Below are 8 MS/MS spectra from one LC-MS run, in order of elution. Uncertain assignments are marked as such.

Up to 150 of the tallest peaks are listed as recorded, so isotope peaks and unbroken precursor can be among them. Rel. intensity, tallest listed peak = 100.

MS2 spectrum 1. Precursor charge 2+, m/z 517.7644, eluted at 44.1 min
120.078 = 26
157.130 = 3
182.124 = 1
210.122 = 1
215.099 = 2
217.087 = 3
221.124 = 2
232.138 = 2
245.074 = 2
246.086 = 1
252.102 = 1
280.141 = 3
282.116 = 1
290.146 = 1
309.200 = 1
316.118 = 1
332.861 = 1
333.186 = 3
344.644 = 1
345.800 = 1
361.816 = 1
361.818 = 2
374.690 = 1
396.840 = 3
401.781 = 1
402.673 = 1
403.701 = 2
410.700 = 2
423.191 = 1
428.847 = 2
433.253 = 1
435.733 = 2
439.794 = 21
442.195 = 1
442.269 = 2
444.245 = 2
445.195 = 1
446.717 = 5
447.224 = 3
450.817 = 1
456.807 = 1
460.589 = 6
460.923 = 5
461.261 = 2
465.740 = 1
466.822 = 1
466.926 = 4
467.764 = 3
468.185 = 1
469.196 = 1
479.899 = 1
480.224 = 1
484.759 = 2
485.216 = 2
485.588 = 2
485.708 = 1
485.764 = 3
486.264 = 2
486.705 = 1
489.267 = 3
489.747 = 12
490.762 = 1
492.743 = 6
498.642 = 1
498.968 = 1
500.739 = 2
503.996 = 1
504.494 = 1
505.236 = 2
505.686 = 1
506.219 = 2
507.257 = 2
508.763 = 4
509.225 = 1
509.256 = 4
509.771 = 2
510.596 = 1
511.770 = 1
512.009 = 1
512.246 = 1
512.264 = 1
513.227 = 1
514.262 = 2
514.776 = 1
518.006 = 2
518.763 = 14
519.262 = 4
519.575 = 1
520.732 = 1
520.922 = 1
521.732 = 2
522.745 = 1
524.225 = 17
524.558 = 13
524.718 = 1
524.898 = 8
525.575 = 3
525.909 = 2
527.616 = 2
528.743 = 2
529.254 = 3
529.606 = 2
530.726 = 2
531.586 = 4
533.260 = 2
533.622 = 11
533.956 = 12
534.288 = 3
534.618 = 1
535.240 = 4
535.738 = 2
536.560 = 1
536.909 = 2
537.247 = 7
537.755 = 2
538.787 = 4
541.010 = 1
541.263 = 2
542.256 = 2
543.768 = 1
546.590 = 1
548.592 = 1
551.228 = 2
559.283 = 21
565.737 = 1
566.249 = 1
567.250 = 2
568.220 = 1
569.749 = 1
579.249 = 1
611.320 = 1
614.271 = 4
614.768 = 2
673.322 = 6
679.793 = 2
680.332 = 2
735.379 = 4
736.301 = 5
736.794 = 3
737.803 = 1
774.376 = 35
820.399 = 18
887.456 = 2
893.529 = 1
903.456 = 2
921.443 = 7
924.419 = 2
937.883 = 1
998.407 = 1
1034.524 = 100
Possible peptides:
* ITFNPETGR (90%)
Share of listed intensity explained: 34%
Bonds covered: 6 of 8
Assigned peaks: imm. F = 120.08 | y2 = 232.14 | y5(2+) = 280.14 | y3 = 333.19 | y7(2+) = 410.70 | y4-NH3 = 445.20 | parent-H2O(2+) = 508.76 | parent-NH3(2+) = 509.26 | y5-H2O = 541.26 | y5-NH3 = 542.26 | y5 = 559.28 | y6 = 673.32 | y7 = 820.40 | y8 = 921.44 | parent = 1034.52

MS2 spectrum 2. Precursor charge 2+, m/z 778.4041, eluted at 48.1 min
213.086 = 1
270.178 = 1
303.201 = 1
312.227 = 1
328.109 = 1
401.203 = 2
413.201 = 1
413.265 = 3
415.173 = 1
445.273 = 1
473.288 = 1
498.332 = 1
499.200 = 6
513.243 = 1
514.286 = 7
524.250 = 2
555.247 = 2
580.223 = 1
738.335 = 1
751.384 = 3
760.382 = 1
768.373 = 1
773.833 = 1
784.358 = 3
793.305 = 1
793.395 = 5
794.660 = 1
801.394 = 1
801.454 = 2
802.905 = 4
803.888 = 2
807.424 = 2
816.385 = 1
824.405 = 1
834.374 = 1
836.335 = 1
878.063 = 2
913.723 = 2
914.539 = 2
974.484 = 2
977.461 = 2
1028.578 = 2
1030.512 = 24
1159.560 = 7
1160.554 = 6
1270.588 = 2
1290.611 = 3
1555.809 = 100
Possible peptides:
* QPNTSNLNLEAAGVK (60%)
* something else (40%)
Assigned peaks: y3 = 303.20 | y5 = 445.27 | b7-NH3 = 738.34 | y8 = 801.45 | y9 = 914.54 | y10 = 1028.58 | parent = 1555.81

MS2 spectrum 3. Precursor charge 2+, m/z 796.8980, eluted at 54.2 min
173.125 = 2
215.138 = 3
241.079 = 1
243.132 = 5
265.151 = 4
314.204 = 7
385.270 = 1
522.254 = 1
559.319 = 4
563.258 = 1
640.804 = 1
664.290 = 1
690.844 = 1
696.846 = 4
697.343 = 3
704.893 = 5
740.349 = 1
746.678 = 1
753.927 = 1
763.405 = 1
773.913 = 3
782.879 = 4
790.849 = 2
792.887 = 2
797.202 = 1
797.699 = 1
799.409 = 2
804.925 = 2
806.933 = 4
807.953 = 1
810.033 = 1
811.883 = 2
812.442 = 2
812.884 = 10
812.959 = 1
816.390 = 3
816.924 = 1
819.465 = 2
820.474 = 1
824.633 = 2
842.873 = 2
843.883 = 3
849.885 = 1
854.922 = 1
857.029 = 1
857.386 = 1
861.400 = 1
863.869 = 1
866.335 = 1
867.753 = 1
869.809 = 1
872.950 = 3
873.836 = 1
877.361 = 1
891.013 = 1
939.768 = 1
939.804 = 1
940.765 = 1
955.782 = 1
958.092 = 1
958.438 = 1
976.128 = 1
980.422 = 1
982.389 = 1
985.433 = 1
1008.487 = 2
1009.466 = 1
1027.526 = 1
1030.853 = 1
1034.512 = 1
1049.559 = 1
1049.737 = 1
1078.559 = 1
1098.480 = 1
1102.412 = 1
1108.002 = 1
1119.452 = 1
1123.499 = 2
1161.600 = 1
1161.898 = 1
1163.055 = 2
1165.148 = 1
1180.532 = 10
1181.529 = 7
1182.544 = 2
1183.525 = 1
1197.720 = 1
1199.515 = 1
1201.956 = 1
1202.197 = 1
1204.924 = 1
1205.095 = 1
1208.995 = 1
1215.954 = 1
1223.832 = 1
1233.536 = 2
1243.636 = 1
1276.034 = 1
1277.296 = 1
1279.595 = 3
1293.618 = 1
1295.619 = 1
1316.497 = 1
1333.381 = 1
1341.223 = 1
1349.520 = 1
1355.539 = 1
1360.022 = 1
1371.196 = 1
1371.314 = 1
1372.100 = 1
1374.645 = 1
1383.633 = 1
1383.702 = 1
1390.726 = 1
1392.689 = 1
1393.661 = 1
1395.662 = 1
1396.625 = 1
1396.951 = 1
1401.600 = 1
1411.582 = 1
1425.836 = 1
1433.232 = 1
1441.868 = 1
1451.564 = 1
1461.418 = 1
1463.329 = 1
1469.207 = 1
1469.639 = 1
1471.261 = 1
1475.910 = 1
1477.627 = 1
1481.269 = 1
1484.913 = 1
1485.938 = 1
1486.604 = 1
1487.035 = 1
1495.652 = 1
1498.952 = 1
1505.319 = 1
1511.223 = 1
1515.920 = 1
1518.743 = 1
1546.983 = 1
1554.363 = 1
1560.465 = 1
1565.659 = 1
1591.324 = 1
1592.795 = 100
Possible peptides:
* TVLVGDFNNEESIR (90%)
Share of listed intensity explained: 45%
Bonds covered: 6 of 13
Assigned peaks: a2 = 173.13 | b3 = 314.20 | y12(2+) = 696.85 | y12(2+)+i = 697.34 | y7 = 861.40 | y8 = 1008.49 | y9 = 1123.50 | y10 = 1180.53 | y10+i = 1181.53 | y11 = 1279.60 | y12 = 1392.69 | parent = 1592.80

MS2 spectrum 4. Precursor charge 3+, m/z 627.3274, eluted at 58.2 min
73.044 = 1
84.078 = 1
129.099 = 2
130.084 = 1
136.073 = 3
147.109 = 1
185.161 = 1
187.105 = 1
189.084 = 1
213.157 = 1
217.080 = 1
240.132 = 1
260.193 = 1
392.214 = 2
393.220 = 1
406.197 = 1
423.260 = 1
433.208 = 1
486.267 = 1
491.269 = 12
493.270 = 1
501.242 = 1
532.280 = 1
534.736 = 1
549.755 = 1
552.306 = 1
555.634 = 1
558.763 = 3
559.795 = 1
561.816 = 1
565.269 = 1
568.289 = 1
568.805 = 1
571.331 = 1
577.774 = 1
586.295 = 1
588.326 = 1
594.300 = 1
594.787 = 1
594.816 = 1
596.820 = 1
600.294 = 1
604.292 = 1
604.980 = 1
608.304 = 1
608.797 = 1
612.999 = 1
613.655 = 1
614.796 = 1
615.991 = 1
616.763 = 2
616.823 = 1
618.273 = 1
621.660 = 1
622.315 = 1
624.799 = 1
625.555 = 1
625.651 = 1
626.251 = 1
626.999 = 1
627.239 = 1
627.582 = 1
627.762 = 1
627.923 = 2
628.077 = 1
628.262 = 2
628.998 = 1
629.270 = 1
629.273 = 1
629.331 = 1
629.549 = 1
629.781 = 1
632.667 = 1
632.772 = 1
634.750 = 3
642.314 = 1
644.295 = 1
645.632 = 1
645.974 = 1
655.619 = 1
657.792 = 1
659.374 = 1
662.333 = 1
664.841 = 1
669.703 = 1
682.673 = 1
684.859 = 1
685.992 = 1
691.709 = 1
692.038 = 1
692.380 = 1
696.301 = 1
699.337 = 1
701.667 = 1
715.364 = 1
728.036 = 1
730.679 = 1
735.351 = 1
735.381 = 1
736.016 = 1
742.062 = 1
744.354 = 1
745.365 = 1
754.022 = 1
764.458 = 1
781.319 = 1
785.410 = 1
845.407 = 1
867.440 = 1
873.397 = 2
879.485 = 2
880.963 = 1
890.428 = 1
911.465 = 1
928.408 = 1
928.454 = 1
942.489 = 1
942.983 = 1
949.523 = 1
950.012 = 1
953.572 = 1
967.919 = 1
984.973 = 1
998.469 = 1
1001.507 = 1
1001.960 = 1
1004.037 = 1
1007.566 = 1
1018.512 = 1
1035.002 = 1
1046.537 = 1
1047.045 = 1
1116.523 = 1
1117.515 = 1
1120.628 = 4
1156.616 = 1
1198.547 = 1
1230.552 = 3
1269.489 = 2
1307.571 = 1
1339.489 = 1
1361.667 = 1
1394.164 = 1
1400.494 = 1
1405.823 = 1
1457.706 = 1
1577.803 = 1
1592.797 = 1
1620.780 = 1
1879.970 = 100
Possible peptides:
* SELREEEKDVLEYIK (90%)
Share of listed intensity explained: 57%
Bonds covered: 11 of 14
Assigned peaks: b2 = 217.08 | y3 = 423.26 | b4 = 486.27 | b9-H2O(2+) = 549.76 | y4 = 552.31 | b9(2+) = 558.76 | b10(2+) = 608.30 | b11(2+) = 664.84 | b6 = 744.35 | y6 = 764.46 | a7 = 845.41 | b14(2+) = 867.44 | b7 = 873.40 | y7 = 879.49 | b9 = 1116.52 | b12 = 1457.71 | b13 = 1620.78 | parent = 1879.97

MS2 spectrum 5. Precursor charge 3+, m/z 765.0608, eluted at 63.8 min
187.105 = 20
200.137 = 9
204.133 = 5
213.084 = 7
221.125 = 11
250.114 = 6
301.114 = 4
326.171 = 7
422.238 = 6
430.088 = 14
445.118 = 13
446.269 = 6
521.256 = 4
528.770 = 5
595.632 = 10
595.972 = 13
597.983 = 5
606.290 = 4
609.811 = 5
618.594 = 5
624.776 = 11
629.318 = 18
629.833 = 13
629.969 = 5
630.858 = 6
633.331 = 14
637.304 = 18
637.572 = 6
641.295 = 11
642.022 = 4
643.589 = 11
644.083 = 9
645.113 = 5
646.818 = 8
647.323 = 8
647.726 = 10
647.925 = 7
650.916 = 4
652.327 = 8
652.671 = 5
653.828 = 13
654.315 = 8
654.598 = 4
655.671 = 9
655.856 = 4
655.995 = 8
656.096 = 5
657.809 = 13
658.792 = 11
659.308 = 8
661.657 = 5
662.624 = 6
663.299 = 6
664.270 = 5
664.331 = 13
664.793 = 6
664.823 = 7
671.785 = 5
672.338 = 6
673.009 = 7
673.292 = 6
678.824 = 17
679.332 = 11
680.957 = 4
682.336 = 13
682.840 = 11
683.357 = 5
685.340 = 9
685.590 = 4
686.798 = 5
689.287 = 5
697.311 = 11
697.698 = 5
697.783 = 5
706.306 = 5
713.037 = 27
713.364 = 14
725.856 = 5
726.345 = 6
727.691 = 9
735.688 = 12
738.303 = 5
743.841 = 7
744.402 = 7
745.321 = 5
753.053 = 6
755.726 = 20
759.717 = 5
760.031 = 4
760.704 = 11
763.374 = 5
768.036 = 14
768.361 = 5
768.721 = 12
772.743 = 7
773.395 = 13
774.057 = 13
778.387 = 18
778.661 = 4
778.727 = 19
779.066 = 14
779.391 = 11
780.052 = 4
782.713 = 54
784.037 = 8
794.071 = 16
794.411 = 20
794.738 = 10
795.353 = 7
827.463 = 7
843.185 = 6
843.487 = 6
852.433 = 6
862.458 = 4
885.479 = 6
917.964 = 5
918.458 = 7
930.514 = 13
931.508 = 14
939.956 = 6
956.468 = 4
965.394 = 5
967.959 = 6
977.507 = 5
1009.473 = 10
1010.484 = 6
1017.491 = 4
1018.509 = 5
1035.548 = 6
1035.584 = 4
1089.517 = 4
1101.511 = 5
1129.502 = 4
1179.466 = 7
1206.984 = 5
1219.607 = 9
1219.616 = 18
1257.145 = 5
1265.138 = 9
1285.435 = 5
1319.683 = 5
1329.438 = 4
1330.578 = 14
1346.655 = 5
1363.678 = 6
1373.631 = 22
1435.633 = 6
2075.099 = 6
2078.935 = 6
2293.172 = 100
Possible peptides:
* RPDLVYVSPDGYLETNLVDK (60%)
* something else (40%)
Assigned peaks: b7(2+) = 422.24 | y12(2+) = 682.34 | y12(2+)+i = 682.84 | y13(2+) = 725.86 | b6 = 744.40 | b7 = 843.49 | b8 = 930.51 | y8 = 931.51 | y12-NH3 = 1346.66 | y12 = 1363.68 | parent = 2293.17

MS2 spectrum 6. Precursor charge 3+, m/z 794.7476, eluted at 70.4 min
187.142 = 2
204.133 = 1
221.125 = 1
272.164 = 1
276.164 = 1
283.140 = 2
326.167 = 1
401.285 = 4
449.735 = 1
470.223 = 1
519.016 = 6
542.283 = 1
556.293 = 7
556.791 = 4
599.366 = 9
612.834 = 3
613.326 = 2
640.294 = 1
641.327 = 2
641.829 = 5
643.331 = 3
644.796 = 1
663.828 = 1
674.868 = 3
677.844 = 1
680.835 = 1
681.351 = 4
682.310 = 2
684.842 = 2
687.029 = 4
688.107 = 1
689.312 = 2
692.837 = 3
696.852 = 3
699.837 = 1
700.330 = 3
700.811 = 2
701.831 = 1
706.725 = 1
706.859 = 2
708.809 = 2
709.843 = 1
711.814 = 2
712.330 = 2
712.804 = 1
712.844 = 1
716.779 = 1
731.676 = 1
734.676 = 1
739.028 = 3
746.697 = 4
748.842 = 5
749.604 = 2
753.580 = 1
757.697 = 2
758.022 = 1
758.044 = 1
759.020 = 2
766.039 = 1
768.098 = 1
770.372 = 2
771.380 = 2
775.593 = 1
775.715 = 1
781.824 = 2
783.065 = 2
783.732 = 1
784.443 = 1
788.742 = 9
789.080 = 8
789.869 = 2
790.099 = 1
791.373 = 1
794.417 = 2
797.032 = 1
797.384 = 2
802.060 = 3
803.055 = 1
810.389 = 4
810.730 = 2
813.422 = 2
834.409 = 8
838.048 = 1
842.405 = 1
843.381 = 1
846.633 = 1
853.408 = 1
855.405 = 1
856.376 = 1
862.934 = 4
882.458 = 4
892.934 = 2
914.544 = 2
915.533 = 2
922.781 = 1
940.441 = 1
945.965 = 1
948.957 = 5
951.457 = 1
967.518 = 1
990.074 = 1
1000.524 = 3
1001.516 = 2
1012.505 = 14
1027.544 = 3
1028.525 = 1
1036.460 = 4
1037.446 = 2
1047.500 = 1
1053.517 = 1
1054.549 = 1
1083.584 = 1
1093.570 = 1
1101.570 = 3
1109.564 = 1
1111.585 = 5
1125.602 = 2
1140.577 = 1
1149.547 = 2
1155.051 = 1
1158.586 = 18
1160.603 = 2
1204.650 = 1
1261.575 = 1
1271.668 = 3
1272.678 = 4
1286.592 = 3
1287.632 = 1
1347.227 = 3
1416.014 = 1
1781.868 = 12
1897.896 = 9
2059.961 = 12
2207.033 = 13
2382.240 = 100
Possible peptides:
* IRPDSSLENVLGTTDVFYVTR (90%)
Share of listed intensity explained: 42%
Bonds covered: 8 of 20
Assigned peaks: y2 = 276.16 | b8(2+) = 449.74 | y9-H2O(2+) = 542.28 | b10(2+) = 556.29 | b10(2+)+i = 556.79 | b11(2+) = 612.83 | y6 = 784.44 | parent-H2O(3+) = 788.74 | parent-H2O(3+)+i = 789.08 | y8 = 1000.52 | b9 = 1012.51 | a10 = 1083.58 | b10-H2O = 1093.57 | y9 = 1101.57 | b10 = 1111.59 | y10-H2O = 1140.58 | y10 = 1158.59 | y11 = 1271.67 | y11+i = 1272.68 | parent = 2382.24

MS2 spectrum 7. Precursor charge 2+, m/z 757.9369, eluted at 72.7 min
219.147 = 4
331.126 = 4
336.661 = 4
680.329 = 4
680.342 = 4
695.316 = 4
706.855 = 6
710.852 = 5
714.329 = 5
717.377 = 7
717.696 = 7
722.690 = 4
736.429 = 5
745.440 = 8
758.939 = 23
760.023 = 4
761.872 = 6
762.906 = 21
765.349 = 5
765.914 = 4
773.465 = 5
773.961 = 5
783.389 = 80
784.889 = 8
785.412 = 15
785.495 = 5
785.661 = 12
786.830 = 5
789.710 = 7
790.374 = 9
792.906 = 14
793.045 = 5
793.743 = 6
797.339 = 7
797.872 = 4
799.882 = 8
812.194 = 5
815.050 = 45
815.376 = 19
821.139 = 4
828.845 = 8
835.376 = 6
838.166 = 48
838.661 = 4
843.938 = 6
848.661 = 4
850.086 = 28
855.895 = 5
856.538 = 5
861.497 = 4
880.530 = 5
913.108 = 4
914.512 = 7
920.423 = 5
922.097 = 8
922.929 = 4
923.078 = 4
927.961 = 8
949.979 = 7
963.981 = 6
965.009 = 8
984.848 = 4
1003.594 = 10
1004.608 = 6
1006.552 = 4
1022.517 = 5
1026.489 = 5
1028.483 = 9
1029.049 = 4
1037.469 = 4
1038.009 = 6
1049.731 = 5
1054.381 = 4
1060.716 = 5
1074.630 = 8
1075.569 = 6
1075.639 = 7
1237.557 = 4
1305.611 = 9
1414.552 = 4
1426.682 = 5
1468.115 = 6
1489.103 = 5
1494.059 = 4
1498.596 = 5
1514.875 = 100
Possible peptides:
* VNNLAFALQNLGIK (90%)
Share of listed intensity explained: 16%
Bonds covered: 4 of 13
Assigned peaks: y7 = 785.50 | y8 = 856.54 | y9 = 1003.59 | y10 = 1074.63 | y10+i = 1075.64 | parent = 1514.88

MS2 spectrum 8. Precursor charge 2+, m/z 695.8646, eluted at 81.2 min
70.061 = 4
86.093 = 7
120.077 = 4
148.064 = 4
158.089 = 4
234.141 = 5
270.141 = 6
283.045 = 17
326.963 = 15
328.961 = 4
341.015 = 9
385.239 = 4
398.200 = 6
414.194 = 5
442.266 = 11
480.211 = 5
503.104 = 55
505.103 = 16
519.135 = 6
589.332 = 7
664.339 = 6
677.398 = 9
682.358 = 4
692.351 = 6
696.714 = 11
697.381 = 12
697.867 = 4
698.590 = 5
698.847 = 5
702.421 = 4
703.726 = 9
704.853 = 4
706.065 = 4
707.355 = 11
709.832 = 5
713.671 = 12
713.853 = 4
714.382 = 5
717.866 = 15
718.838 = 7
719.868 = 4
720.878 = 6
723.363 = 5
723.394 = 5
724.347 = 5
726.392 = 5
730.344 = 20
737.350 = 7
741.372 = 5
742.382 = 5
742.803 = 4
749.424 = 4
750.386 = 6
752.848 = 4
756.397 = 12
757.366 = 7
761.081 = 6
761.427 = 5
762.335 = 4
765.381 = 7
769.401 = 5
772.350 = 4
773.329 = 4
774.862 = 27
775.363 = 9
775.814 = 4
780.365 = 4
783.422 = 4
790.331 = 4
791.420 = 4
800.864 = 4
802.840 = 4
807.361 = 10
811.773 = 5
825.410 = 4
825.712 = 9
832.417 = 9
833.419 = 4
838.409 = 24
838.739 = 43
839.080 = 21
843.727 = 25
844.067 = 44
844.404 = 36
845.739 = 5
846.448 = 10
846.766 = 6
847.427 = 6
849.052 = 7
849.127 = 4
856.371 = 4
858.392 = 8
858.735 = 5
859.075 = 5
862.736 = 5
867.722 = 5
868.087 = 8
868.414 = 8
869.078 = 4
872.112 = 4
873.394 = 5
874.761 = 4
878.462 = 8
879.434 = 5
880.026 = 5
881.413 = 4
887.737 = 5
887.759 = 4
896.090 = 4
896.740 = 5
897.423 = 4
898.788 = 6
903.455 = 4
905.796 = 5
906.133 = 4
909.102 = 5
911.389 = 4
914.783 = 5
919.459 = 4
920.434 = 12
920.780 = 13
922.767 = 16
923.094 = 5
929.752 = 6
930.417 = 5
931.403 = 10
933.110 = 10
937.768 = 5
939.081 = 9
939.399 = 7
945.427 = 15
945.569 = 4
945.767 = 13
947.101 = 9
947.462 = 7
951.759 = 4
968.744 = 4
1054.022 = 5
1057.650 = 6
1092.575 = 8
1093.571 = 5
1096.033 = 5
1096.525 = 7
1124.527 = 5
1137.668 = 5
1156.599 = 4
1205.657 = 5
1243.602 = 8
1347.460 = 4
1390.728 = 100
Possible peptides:
* NALDVLTAIMSDK (90%)
Share of listed intensity explained: 12%
Bonds covered: 7 of 12
Assigned peaks: b4 = 414.19 | y4 = 480.21 | y6 = 664.34 | y7 = 765.38 | y8 = 878.46 | y10 = 1092.58 | y10+i = 1093.57 | y11 = 1205.66 | parent = 1390.73

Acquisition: The sample was taken from Cuniculiplasma divulgatum. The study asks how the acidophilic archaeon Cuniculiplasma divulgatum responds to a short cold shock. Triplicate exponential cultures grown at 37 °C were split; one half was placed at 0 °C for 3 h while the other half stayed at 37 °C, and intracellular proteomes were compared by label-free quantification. Sample conditions: strain: S5 (JCM 30642T); material: cells; medium: modified DSMZ medium 88. Cleaved with trypsin.